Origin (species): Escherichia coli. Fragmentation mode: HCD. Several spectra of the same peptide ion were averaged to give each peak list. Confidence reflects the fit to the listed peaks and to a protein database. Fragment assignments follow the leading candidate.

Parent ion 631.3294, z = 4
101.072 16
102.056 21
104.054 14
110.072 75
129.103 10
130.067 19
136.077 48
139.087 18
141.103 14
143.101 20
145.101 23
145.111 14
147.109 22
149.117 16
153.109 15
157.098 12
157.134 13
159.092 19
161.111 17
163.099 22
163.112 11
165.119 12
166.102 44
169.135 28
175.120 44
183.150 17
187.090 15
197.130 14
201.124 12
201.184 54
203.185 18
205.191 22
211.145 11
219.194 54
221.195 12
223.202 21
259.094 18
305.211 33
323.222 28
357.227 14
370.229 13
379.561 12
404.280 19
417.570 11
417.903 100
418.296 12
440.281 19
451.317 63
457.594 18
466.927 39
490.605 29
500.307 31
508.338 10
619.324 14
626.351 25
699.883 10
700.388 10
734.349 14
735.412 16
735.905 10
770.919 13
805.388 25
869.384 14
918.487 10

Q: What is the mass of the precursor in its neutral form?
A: 2521.288 Da, found by subtracting 1.00728 from the m/z and multiplying the difference by 4.

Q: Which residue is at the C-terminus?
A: That is arginine (R).

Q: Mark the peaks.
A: [(417.903, "b5^3+"), (110.072, "immonium H"), (175.120, "y1"), (466.927, "b6^3+"), (305.211, "whole tag"), (500.307, "b3^2+"), (490.605, "b7^3+"), (626.351, "b5^2+"), (805.388, "y7-CH4SO"), (619.324, "y5-CH4SO"), (869.384, "y7"), (734.349, "y6-CH4SO"), (104.054, "immonium M"), (357.227, "y3-CH4SO"), (770.919, "b8^2+"), (379.561, "b4^3+"), (700.388, "b6^2+ 13C"), (699.883, "b6^2+")]

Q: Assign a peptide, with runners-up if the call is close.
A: (+304.21)-FK(+304.21)DHDFAAIADFDM(+15.99)VR - 99%

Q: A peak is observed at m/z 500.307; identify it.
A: Peak m/z 500.307 -> b3^2+: the first 3 residues (FKD), charge 2+.